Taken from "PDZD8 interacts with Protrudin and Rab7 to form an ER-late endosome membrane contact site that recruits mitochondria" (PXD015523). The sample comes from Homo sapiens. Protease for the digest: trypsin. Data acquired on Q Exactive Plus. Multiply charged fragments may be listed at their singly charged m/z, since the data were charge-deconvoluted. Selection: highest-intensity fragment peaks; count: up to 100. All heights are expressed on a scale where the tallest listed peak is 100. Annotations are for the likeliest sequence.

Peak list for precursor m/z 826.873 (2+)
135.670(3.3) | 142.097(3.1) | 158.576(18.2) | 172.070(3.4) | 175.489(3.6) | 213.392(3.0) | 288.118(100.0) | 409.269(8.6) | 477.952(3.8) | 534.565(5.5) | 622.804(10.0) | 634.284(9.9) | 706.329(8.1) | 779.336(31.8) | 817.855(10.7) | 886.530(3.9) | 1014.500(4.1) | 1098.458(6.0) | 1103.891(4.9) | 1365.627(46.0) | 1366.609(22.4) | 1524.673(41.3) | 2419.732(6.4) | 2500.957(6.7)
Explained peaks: b3 = 288.118, p-H2O^2 = 817.855, y12 = 1365.627
Candidate peptides:
* EGTC[+57.0215]KAQEM[+15.9949]EAAVGR (0.30)
Neutral mass: 1651.731 Da